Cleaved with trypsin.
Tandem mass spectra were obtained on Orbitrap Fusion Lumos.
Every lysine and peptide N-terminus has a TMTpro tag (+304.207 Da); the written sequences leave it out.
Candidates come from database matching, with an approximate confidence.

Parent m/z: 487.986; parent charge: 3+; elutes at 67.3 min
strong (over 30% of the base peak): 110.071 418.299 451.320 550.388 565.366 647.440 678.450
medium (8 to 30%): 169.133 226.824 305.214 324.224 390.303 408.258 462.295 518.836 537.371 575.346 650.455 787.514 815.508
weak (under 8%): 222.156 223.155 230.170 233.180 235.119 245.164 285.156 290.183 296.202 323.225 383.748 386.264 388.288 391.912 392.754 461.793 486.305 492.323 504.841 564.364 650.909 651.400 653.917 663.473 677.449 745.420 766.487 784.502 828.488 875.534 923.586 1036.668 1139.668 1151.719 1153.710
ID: LFIHPVK (99%)
Modified residues: only the fixed ones
Elemental formula: C59[13C]14H118N12[15N]4O14
Theoretical neutral mass: 1460.9365 Da
Matched intensity: 76%
Cleavages seen: 6 of 6
Neutral mass: 1460.936 Da
Residues the ladder does not order: none
Peak identities: 110.071 = H immonium, 235.119 = internal HP, 305.214 = tag ion, 324.224 = y3++, 390.303 = a1, 392.754 = y4++, 408.258 = b4++, 418.299 = b1, 451.320 = y1, 537.371 = a2, 550.388 = y2, 565.366 = b2, 647.440 = y3, 650.455 = a3, 678.450 = b3, 766.487 = y4-H2O, 784.502 = y4, 787.514 = a4, 815.508 = b4